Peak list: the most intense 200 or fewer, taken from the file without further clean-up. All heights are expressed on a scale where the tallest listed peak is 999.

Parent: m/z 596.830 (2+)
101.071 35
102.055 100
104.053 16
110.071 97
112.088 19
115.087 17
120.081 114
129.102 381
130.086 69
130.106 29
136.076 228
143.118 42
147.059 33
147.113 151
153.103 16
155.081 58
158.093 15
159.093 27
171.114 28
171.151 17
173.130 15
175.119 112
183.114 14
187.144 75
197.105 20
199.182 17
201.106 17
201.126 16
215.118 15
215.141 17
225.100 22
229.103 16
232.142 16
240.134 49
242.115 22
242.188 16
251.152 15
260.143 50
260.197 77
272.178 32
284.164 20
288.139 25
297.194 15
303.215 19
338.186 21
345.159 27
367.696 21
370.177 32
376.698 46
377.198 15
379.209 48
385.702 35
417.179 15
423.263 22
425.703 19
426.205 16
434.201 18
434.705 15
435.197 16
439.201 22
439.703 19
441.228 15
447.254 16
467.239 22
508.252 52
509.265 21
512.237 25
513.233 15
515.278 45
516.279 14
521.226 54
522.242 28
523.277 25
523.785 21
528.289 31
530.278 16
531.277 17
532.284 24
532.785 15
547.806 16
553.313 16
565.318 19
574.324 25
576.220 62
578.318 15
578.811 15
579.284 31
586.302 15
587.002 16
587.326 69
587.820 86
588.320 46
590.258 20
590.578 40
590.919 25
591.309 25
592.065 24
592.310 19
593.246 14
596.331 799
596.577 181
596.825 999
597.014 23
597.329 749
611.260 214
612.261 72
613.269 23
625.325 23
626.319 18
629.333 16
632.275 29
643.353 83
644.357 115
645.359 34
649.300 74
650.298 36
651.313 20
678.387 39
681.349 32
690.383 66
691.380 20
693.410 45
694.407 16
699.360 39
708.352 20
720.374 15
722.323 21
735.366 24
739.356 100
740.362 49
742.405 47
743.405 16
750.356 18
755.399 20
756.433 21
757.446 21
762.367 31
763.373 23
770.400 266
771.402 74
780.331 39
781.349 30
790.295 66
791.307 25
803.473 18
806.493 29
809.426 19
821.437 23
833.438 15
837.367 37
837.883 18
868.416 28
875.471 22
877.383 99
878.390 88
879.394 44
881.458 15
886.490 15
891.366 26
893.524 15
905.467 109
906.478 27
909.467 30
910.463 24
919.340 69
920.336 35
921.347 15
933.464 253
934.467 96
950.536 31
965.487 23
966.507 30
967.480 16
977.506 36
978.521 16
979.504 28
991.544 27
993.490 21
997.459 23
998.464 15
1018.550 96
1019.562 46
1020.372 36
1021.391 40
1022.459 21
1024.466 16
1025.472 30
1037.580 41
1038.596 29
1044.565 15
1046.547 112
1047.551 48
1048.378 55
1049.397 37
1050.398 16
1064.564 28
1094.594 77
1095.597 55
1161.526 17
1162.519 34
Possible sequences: {"GRVAMPSAYLK": "98%"}
Chemical formula: C53H89N15O14S | Intensity explained: 25% | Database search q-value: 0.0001 | Protein match: Holliday junction branch migration complex subunit RuvB (ruvB, B2UPI9) | Protein's organism: Akkermansia muciniphila
Peak labels: 147.113 is y1 | 260.197 is y2 | 423.263 is y3 | 678.387 is y6 | 809.426 is y7 | 515.278 is b5 | 699.360 is b7 | 770.400 is b8 | 385.702 is b8++ | 933.464 is b9 | 467.239 is b9++ | 1046.547 is b10 | 523.785 is b10++ | 129.102 is y1-H2O | 130.086 is y1-NH3 | 242.188 is y2-H2O | 197.105 is b2-NH3 | 681.349 is b7-H2O | 376.698 is b8-H2O++ | 742.405 is a8 | 905.467 is a9 | 1018.550 is a10 | 587.820 is prec-H2O++ | 104.053 is imm. M | 112.088 is imm. R-NH3 | 136.076 is imm. Y | 130.106 is y1-H2O isotope | 377.198 is b8-H2O++ isotope | 516.279 is b5 isotope | 588.320 is prec-H2O++ isotope | 743.405 is a8 isotope | 771.402 is b8 isotope | 906.478 is a9 isotope | 934.467 is b9 isotope | 1019.562 is a10 isotope | 1047.551 is b10 isotope

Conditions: Organism: Akkermansia muciniphila ATCC BAA-835. Conditions of this sample: strain: MucT (ATCC BAA-835); material: cells; medium: basal medium; treatment: vehicle control; time: 21 h. Protein cleavage by trypsin. Mass spectrometer: Orbitrap Exploris 480. Fragmentation method: HCD.